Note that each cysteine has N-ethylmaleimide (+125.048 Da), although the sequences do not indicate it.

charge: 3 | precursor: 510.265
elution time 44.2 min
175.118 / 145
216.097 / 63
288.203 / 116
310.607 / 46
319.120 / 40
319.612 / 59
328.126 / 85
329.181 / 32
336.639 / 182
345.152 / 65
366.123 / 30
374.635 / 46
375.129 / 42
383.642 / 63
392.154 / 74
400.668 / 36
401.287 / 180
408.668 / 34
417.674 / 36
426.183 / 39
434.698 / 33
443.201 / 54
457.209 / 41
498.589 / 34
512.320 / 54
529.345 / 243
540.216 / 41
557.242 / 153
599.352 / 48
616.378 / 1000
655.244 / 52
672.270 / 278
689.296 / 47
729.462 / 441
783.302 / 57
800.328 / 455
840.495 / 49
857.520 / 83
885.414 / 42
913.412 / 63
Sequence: GRDNNDQLSQIIR - 99%
Chemical formula: C61H105N23O23; Monoisotopic mass: 1527.7754 Da; Matched intensity: 87%; Order not shown by the fragments: G1-N4
Peak identities:
y_1	175.118
y_2	288.203
y_3	401.287
y_4	529.345
y_5	616.378
y_6	729.462
y_7	857.520
b_4	443.201
b_5	557.242
b_6	672.270
b_6++	336.639
b_7	800.328
b_7++	400.668
b_8	913.412
b_8++	457.209
y_4-NH3	512.320
y_5-NH3	599.352
y_7-NH3	840.495
b_5-NH3	540.216
b_6-NH3	655.244
b_6-NH3++	328.126
b_7-NH3	783.302
b_7-NH3++	392.154
a_8	885.414
int. SQ	216.097
int. QLS	329.181

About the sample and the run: Species listed for the study: Yarrowia lipolytica and Rhodotorula toruloides. The study tests whether lipid accumulation in nitrogen- or phosphorus-limited oleaginous yeasts comes from higher lipid biosynthetic flux or from less dilution by growth, using 13C-glucose tracing and quantitative proteomics in Rhodotorula toruloides and Yarrowia lipolytica. These runs are label-free, absolute-quantification proteomics of R. toruloides lysate spiked with the UPS2 standard and fractionated by reverse-phase HPLC. Experimental condition: strain: IFO0880; material: cells; method: label-free data-dependent acquisition, Orbitrap Fusion Lumos. Digestion protease: trypsin. Fragment ions were generated by HCD.